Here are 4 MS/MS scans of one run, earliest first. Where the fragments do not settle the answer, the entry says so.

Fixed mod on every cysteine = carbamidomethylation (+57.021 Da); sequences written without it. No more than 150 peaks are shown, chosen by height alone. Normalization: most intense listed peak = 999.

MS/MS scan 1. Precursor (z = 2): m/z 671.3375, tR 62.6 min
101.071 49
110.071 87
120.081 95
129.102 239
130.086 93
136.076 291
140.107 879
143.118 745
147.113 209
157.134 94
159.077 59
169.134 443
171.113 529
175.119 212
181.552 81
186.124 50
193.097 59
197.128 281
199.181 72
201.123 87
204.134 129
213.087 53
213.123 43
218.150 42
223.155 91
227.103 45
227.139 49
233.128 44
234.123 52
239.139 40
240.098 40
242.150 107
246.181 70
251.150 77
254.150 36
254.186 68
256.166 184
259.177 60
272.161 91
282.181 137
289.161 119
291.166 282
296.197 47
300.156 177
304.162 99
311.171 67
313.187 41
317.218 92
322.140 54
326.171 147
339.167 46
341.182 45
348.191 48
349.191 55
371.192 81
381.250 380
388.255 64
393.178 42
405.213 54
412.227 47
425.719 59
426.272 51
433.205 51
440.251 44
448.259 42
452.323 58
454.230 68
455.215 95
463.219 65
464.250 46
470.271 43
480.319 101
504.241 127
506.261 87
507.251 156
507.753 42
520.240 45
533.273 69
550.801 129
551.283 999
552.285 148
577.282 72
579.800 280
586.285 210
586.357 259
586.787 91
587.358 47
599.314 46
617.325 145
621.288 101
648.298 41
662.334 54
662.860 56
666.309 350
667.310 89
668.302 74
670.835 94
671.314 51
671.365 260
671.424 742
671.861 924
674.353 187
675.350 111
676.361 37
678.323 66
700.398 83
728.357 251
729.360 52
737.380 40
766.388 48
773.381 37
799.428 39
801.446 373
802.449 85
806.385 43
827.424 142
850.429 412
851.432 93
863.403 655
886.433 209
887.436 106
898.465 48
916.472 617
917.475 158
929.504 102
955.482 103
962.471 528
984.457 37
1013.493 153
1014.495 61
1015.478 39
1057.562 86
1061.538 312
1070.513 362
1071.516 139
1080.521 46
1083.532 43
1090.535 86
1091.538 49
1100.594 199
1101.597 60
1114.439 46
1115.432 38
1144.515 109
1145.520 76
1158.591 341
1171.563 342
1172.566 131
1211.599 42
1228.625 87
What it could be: {"AVTGYK[+56.0262]DPYSGK": "very likely, 90%"}
Chemical formula: C61H92N14O20
From protein: Plectin (PLEC, Q15149)
Position in protein: 4147-4158
Ions assigned: 129.10: y1-H2O+; 130.09: y1-NH3+; 136.08: immonium Y; 143.12: a2+; 147.11: y1+; 171.11: b2+; 186.12: y2-H2O+; 204.13: y2+; 254.15: b3-H2O+; 272.16: b3+; 291.17: y3+; 311.17: b4-H2O+; 322.14: internal TGY; 405.21: internal GYK[+56.0262]; 425.72: y7++; 454.23: y4+; 463.22: internal YK[+56.0262]D; 506.26: internal TGYK[+56.0262]; 507.25: y8++; 507.75: y8++ isotope; 520.24: internal GYK[+56.0262]D; 533.27: y5-H2O+; 551.28: y5+; 552.29: y5+ isotope; 577.28: y10-H2O++; 586.29: y10++; 586.79: y10++ isotope; 648.30: y6-H2O+; 662.33: parent-H2O++; 666.31: y6+; 667.31: y6+ isotope; 773.38: b7-H2O+; 850.43: y7+; 851.43: y7+ isotope; 1013.49: y8+; 1014.50: y8+ isotope; 1070.51: y9+; 1071.52: y9+ isotope; 1171.56: y10+; 1172.57: y10+ isotope

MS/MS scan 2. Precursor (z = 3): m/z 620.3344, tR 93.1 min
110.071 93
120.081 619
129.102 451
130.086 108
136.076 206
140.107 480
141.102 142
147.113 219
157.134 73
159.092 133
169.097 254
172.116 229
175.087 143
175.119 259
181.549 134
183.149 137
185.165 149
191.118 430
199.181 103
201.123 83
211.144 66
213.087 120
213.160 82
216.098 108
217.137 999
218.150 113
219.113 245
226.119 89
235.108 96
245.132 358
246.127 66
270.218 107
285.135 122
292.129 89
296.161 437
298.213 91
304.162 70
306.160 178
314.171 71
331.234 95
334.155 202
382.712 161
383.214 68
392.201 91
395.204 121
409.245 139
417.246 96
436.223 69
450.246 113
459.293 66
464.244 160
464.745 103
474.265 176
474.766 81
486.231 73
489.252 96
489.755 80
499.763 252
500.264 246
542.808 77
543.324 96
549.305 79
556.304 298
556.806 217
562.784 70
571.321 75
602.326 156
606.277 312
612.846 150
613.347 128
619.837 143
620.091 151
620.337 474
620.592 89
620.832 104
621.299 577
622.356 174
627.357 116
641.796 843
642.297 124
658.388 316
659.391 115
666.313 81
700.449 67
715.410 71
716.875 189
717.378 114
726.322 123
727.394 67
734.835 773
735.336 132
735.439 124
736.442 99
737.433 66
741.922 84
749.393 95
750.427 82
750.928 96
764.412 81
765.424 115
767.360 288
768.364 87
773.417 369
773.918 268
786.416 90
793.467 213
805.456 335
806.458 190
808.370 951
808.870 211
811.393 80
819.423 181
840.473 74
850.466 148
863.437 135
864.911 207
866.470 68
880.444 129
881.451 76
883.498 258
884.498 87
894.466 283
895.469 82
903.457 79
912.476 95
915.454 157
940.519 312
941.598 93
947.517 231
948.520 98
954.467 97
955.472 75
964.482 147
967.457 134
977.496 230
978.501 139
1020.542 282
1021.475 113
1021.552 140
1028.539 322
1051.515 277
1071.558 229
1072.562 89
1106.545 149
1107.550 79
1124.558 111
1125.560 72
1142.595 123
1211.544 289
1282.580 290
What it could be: {"EK[+56.0262]LAREEPDIYQIAK": "very likely, 90%"}
Chemical formula: C83H135N21O27
From protein: Tight junction protein 1 (TJP1, Q07157)
Position in protein: 659-673
Ions assigned: 129.10: y1-H2O+; 130.09: y1-NH3+; 136.08: immonium Y; 147.11: y1+; 201.12: y2-NH3+; 218.15: y2+; 296.16: b2-H2O+; 314.17: b2+; 331.23: y3+; 409.25: b3-H2O+; 459.29: y4+; 474.27: y8++; 474.77: y8++ isotope; 562.78: b9++; 620.34: parent+++; 622.36: y5+; 716.88: y12++; 717.38: y12++ isotope; 735.44: y6+; 736.44: y6+ isotope; 764.41: y13-H2O++; 765.42: b6-H2O+; 773.42: y13++; 773.92: y13++ isotope; 850.47: y7+; 894.47: b7-H2O+; 895.47: b7-H2O+ isotope; 912.48: b7+; 947.52: y8+; 948.52: y8+ isotope; 1106.55: b9-H2O+; 1107.55: b9-H2O+ isotope; 1124.56: b9+; 1125.56: b9+ isotope

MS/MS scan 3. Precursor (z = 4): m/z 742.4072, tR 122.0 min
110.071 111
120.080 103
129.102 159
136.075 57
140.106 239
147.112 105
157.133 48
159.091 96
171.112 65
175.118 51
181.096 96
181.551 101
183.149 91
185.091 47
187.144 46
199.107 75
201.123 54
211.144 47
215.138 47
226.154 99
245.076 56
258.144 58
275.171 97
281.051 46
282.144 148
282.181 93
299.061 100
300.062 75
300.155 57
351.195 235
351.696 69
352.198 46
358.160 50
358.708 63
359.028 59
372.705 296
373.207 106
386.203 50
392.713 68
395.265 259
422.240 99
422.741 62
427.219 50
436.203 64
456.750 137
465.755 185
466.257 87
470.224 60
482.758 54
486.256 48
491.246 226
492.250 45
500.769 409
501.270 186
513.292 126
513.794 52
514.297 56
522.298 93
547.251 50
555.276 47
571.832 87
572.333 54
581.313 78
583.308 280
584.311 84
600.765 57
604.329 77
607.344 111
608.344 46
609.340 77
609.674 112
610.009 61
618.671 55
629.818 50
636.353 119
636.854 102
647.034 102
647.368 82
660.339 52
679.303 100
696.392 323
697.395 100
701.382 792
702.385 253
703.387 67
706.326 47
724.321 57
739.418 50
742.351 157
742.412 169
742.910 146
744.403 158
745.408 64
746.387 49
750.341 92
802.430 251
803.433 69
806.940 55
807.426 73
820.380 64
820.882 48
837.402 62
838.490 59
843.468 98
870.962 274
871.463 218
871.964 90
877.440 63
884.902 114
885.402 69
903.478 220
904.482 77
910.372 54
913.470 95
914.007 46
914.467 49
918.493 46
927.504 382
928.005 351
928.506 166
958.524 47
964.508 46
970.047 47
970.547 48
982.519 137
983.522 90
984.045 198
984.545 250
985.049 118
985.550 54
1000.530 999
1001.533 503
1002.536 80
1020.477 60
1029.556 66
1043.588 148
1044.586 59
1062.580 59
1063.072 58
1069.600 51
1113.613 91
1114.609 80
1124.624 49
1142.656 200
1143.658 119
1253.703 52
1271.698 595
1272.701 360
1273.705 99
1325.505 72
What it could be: {"[+56.0262]-KPLPDHVSIVEPKDEILPTTPISEQK": "toss-up, 50%", "K[+56.0262]PLPDHVSIVEPKDEILPTTPISEQK": "long shot, 15%"}
These differ only in where the modification sits.
Ions assigned (top candidate): 110.07: immonium H; 129.10: y1-H2O+; 147.11: y1+; 157.13: a1+; 171.11: internal PT-CO; 181.10: internal PT-H2O; 183.15: internal PL-CO; 199.11: internal PT; 201.12: internal SI; 211.14: internal PL; 226.15: internal PK; 245.08: internal DE; 258.14: y2-NH3+; 275.17: y2+; 282.14: internal PTT-H2O; 282.18: b2+; 300.16: internal PTT; 351.20: y6++; 351.70: y6++ isotope; 352.20: y6++ 2nd isotope; 358.16: internal DEI; 372.71: b6++; 373.21: b6++ isotope; 386.20: y3-H2O+; 392.71: y7-H2O++; 395.27: b3+; 422.24: b7++; 422.74: b7++ isotope; 427.22: internal PISE; 456.75: b8-H2O++; 465.76: b8++; 466.26: b8++ isotope; 470.22: internal EPKD; 486.26: internal KDEI; 491.25: y4+; 492.25: y4+ isotope; 500.77: y9++; 501.27: y9++ isotope; 513.29: b9-H2O++; 513.79: b9-H2O++ isotope; 514.30: b9-H2O++ 2nd isotope; 522.30: b9++; 555.28: internal PISEQ; 571.83: b10++; 572.33: b10++ isotope; 583.31: internal PKDEI; 584.31: internal PKDEI isotope; 604.33: y5+; 607.34: b5+; 608.34: b5+ isotope; 618.67: b16+++; 636.35: b11++; 636.85: b11++ isotope; 696.39: internal PKDEIL; 697.40: internal PKDEIL isotope; 701.38: y6+; 702.39: y6+ isotope; 703.39: y6+ 2nd isotope; 742.41: parent++++; 744.40: b6+; 745.41: b6+ isotope; 802.43: y7+; 803.43: y7+ isotope; 843.47: b7+; 870.96: b15++; 871.46: b15++ isotope; 871.96: b15++ 2nd isotope; 903.48: y8+; 904.48: y8+ isotope; 913.47: b8-NH3+; 914.47: b8-NH3+ isotope; 918.49: b16-H2O++; 927.50: b16++; 928.01: b16++ isotope; 928.51: b16++ 2nd isotope; 982.52: y9-H2O+; 983.52: y9-H2O+ isotope; 984.05: b17++; 984.55: b17++ isotope; 985.05: b17++ 2nd isotope; 985.55: b17++ 3rd isotope; 1000.53: y9+; 1001.53: y9+ isotope; 1002.54: y9+ 2nd isotope; 1043.59: b9+; 1044.59: b9+ isotope; 1062.58: y19++; 1063.07: y19++ isotope; 1113.61: y10+; 1114.61: y10+ isotope; 1142.66: b10+; 1143.66: b10+ isotope; 1271.70: b11+; 1272.70: b11+ isotope; 1273.71: b11+ 2nd isotope

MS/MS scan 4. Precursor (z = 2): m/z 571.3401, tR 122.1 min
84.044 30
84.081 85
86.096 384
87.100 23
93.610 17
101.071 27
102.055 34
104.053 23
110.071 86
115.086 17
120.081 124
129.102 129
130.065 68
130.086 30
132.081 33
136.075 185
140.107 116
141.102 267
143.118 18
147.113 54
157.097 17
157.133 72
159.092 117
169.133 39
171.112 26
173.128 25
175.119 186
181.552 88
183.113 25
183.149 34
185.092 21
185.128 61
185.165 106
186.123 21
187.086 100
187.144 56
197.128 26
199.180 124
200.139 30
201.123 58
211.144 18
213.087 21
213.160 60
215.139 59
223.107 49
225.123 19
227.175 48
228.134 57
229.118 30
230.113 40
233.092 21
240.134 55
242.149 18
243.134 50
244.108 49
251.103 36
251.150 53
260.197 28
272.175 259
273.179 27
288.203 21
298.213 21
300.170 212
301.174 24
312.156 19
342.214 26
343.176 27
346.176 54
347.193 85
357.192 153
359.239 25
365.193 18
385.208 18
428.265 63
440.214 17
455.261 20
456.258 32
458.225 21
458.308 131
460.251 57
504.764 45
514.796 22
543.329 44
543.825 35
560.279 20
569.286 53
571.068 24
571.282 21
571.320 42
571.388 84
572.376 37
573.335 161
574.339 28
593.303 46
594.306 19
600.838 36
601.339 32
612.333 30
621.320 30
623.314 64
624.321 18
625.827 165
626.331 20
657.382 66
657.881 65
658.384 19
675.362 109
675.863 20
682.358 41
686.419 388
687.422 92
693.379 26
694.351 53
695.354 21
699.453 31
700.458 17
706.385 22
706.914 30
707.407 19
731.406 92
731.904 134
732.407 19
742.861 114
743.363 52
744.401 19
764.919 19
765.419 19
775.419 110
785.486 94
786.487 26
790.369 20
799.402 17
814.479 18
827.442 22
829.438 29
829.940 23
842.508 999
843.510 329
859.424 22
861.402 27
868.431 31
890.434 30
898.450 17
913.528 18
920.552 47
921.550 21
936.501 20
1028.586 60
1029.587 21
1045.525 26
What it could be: {"LWGVIDVK[+56.0262]R": "very likely, 90%"}
Chemical formula: C54H88N14O13
From protein: Cysteine and histidine-rich domain-containing protein 1 (CHORDC1, Q9UHD1)
Position in protein: 282-290
Ions assigned: 86.10: immonium L/I; 87.10: immonium L/I isotope; 129.10: internal GV-CO; 157.10: internal GV; 159.09: immonium W; 175.12: y1+; 185.17: internal VI-CO; 201.12: internal ID-CO; 213.16: internal VI; 229.12: internal ID; 244.11: internal WG; 272.18: a2+; 273.18: a2+ isotope; 300.17: b2+; 301.17: b2+ isotope; 342.21: y2-NH3+; 343.18: internal WGV; 357.19: b3+; 359.24: y2+; 385.21: internal GVID; 428.27: a4+; 456.26: b4+; 458.31: y3+; 514.80: y8++; 573.34: y4+; 574.34: y4+ isotope; 686.42: y5+; 687.42: y5+ isotope; 785.49: y6+; 786.49: y6+ isotope; 842.51: y7+; 843.51: y7+ isotope; 1028.59: y8+; 1029.59: y8+ isotope

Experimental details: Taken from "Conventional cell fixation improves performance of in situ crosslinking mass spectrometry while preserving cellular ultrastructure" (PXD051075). Species listed for the study: Escherichia coli and Homo sapiens. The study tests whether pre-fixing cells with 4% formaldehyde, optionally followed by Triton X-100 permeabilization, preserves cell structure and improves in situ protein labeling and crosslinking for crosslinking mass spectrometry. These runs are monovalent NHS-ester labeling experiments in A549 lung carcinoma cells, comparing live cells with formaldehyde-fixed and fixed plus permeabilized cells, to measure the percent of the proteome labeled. The sample: strain: A549; material: cells; treatment: 4% formaldehyde fixation; dose: 1 mM labeling reagent; time: 30 min labeling; medium: Ham's F-12K with 10% FBS. The protease used was trypsin. Fragmentation: HCD; instrument: Orbitrap Eclipse.